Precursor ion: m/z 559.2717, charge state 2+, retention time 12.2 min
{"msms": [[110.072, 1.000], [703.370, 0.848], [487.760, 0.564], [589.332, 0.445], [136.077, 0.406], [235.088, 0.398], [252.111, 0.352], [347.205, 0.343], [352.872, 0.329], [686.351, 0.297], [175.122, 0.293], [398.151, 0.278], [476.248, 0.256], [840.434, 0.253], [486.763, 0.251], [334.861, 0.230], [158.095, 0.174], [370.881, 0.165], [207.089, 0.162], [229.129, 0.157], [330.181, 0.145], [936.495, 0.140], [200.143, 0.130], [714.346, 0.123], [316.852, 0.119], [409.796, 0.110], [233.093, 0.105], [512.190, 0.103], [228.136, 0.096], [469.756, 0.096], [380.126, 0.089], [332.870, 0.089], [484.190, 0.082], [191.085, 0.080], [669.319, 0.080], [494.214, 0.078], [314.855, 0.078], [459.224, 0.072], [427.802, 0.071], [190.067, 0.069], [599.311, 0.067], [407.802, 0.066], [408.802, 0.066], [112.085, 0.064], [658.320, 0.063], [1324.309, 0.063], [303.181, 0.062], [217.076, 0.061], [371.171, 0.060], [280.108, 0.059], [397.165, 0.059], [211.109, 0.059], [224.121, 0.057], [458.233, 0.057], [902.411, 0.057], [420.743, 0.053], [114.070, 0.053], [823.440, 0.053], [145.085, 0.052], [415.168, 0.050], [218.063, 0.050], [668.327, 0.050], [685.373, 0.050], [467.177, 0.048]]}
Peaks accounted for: 175.12 -> y1 | 347.21 -> y3 | 476.25 -> y4 | 589.33 -> y5 | 703.37 -> y6 | 840.43 -> y7 | 158.10 -> y1-NH3 | 229.13 -> y2-NH3 | 330.18 -> y3-NH3 | 458.23 -> y4-H2O | 459.22 -> y4-NH3 | 686.35 -> y6-NH3 | 397.17 -> b3-H2O | 398.15 -> b3-NH3 | 512.19 -> b4-NH3 | 228.14 -> int NL | 252.11 -> int NH | 110.07 -> immonium H | 136.08 -> immonium Y
Plausible peptides:
  YNHNLETAR | 99%
Modifications: none | Monoisotopic mass: 1116.5312 Da | Precursor mass error: -2.1 ppm | Matched intensity: 53% | Organism: Corynebacterium glutamicum | Precursor neutral mass: 1116.529 Da

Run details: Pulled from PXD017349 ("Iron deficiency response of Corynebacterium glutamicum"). Sample from Corynebacterium glutamicum ATCC 13032. Sample conditions: strain: ATCC 13032; genotype: wild type; material: cells; medium: glucose minimal medium; time: late exponential phase; treatment: regular iron; dose: 36 µM iron. Protein cleavage by trypsin. Instrument = TripleTOF 6600.